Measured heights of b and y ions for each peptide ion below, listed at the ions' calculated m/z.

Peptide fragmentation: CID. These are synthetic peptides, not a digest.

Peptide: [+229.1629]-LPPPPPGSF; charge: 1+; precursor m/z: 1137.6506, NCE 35
1. 407.193 <4.0> y(4)
2. 504.245 <18.0> y(5)
3. 601.298 <59.0> y(6)
4. 698.351 <12.0> y(7)
5. 795.404 <100.0> y(8)
6. 972.572 <4.0> b(8)

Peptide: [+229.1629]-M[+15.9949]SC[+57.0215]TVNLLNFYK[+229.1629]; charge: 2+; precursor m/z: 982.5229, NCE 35
1. 376.276 <50.0> y(1)
2. 539.339 <50.0> y(2)
3. 686.407 <50.0> y(3)
4. 800.450 <100.0> y(4)
5. 913.534 <50.0> y(5)
6. 938.427 <100.0> b(6)
7. 1140.661 <100.0> y(7)
8. 1588.770 <50.0> b(11)

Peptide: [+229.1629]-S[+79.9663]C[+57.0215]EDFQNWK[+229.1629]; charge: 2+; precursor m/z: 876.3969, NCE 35
1. 376.276 <30.0> y(1)
2. 397.169 <10.0> b(1)
3. 402.732 <2.0> y(4)^2
4. 557.199 <2.0> b(2)
5. 562.355 <23.0> y(2)
6. 676.398 <23.0> y(3)
7. 686.242 <20.0> b(3)
8. 801.269 <62.0> b(4)
9. 804.457 <22.0> y(4)
10. 948.337 <10.0> b(5)
11. 951.525 <100.0> y(5)
12. 1066.552 <32.0> y(6)
13. 1076.396 <8.0> b(6)
14. 1190.439 <6.0> b(7)
15. 1195.594 <7.0> y(7)
16. 1355.625 <24.0> y(8)
17. 1376.518 <14.0> b(8)

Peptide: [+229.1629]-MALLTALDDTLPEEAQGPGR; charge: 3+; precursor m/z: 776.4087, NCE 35
1. 329.193 <6.0> y(3)
2. 386.215 <20.0> y(4)
3. 432.248 <2.0> b(2)
4. 470.728 <25.0> y(9)^2
5. 514.273 <7.0> y(5)
6. 527.270 <6.0> y(10)^2
7. 545.332 <3.0> b(3)
8. 577.794 <2.0> y(11)^2
9. 585.310 <7.0> y(6)
10. 635.307 <2.0> y(12)^2
11. 658.416 <7.0> b(4)
12. 692.821 <3.0> y(13)^2
13. 714.353 <6.0> y(7)
14. 749.363 <7.0> y(14)^2
15. 759.464 <8.0> b(5)
16. 784.881 <1.0> y(15)^2
17. 830.501 <6.0> b(6)
18. 835.405 <1.0> y(16)^2
19. 843.396 <4.0> y(8)
20. 891.947 <1.0> y(17)^2
21. 940.448 <100.0> y(9)
22. 943.585 <7.0> b(7)
23. 948.489 <2.0> y(18)^2
24. 984.008 <2.0> y(19)^2
25. 1053.532 <4.0> y(10)
26. 1058.612 <3.0> b(8)
27. 1173.639 <1.0> b(9)
28. 1274.686 <3.0> b(10)
29. 1387.770 <27.0> b(11)

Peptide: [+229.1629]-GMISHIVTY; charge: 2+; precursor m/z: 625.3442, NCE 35
1. 283.129 <4.0> y(2)
2. 378.207 <60.0> b(5)^2
3. 382.197 <2.0> y(3)
4. 418.232 <1.0> b(2)
5. 434.749 <94.0> b(6)^2
6. 484.283 <100.0> b(7)^2
7. 531.316 <5.0> b(3)
8. 534.807 <58.0> b(8)^2
9. 618.348 <3.0> b(4)
10. 719.372 <1.0> y(6)
11. 755.407 <19.0> b(5)
12. 868.491 <17.0> b(6)
13. 967.560 <6.0> b(7)

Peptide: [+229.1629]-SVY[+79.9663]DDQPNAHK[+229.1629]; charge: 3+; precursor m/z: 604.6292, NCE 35
1. 257.171 <13.0> y(2)^2
2. 292.690 <6.0> y(3)^2
3. 317.202 <2.0> b(1)
4. 349.711 <5.0> y(4)^2
5. 376.276 <33.0> y(1)
6. 398.237 <64.0> y(5)^2
7. 416.271 <6.0> b(2)
8. 462.267 <22.0> y(6)^2
9. 513.335 <33.0> y(2)
10. 519.780 <33.0> y(7)^2
11. 577.294 <16.0> y(8)^2
12. 584.372 <23.0> y(3)
13. 659.300 <4.0> b(3)
14. 698.415 <8.0> y(4)
15. 718.806 <6.0> b(10)^2
16. 748.343 <2.0> y(10)^2
17. 774.327 <23.0> b(4)
18. 795.467 <11.0> y(5)
19. 889.354 <100.0> b(5)
20. 1017.413 <37.0> b(6)
21. 1228.508 <2.0> b(8)
22. 1299.546 <2.0> b(9)

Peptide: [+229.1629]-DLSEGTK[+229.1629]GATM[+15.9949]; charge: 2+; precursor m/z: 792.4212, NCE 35
1. 345.197 <24.3> b(1)
2. 458.281 <13.5> b(2)
3. 545.313 <8.1> b(3)
4. 595.345 <37.8> b(7)^2
5. 623.856 <21.6> b(8)^2
6. 659.374 <59.5> b(9)^2
7. 674.356 <37.8> b(4)
8. 709.898 <100.0> b(10)^2
9. 731.377 <5.4> b(5)
10. 752.417 <27.0> y(5)
11. 832.425 <5.4> b(6)
12. 853.465 <2.7> y(6)
13. 910.487 <18.9> y(7)
14. 1039.529 <5.4> y(8)
15. 1126.561 <8.1> y(9)
16. 1189.683 <5.4> b(7)
17. 1239.645 <10.8> y(10)

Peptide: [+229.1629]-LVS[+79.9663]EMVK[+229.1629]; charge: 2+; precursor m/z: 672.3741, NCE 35
1. 343.254 <30.0> b(1)
2. 376.276 <100.0> y(1)
3. 442.323 <21.0> b(2)
4. 451.716 <1.0> y(5)^2
5. 475.344 <25.0> y(2)
6. 501.251 <2.0> y(6)^2
7. 606.385 <23.0> y(3)
8. 609.321 <17.0> b(3)
9. 735.427 <48.0> y(4)
10. 738.364 <6.0> b(4)
11. 869.404 <30.0> b(5)
12. 902.426 <13.0> y(5)
13. 968.473 <31.0> b(6)
14. 1001.494 <16.0> y(6)

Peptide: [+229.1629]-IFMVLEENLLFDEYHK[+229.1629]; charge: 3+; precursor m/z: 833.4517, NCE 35
1. 257.171 <7.3> y(2)^2
2. 338.703 <11.8> y(3)^2
3. 343.254 <8.8> b(1)
4. 376.276 <58.8> y(1)
5. 403.224 <8.8> y(4)^2
6. 460.737 <8.8> y(5)^2
7. 490.323 <10.3> b(2)
8. 513.335 <72.0> y(2)
9. 534.272 <26.5> y(6)^2
10. 590.814 <22.1> y(7)^2
11. 621.363 <27.9> b(3)
12. 647.356 <10.3> y(8)^2
13. 676.398 <47.1> y(3)
14. 704.377 <14.7> y(9)^2
15. 720.432 <100.0> b(4)
16. 768.898 <4.4> y(10)^2
17. 805.441 <57.3> y(4)
18. 889.962 <8.8> y(12)^2
19. 920.468 <52.9> y(5)
20. 939.496 <1.5> y(13)^2
21. 962.558 <47.1> b(6)
22. 1005.016 <7.3> y(14)^2
23. 1062.040 <32.3> b(15)^2
24. 1067.536 <74.9> y(6)
25. 1078.550 <22.1> y(15)^2
26. 1091.601 <25.0> b(7)
27. 1180.620 <29.4> y(7)
28. 1205.644 <27.9> b(8)
29. 1293.704 <4.4> y(8)
30. 1318.728 <22.1> b(9)
31. 1407.747 <2.9> y(9)
32. 1431.812 <16.2> b(10)
33. 1578.880 <4.4> b(11)
34. 1693.907 <7.3> b(12)
35. 1822.950 <2.9> b(13)
36. 1986.013 <2.9> b(14)

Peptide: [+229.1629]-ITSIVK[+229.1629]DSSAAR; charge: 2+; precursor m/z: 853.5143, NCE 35
1. 317.193 <4.0> y(3)
2. 343.254 <13.0> b(1)
3. 404.225 <3.0> y(4)
4. 444.302 <9.0> b(2)
5. 482.275 <1.0> y(7)^2
6. 491.257 <87.0> y(5)
7. 531.334 <11.0> b(3)
8. 550.876 <3.0> b(6)^2
9. 588.351 <4.0> y(9)^2
10. 606.284 <9.0> y(6)
11. 608.389 <16.0> b(7)^2
12. 631.867 <5.0> y(10)^2
13. 644.418 <10.0> b(4)
14. 651.905 <2.0> b(8)^2
15. 682.391 <12.0> y(11)^2
16. 695.421 <6.0> b(9)^2
17. 730.940 <11.0> b(10)^2
18. 743.486 <11.0> b(5)
19. 766.458 <18.0> b(11)^2
20. 963.542 <12.0> y(7)
21. 1062.610 <16.0> y(8)
22. 1100.744 <10.0> b(6)
23. 1175.695 <6.0> y(9)
24. 1215.771 <100.0> b(7)
25. 1262.727 <11.0> y(10)
26. 1302.803 <2.0> b(8)
27. 1363.774 <30.0> y(11)
28. 1389.835 <2.0> b(9)
29. 1460.872 <3.0> b(10)
30. 1531.910 <13.0> b(11)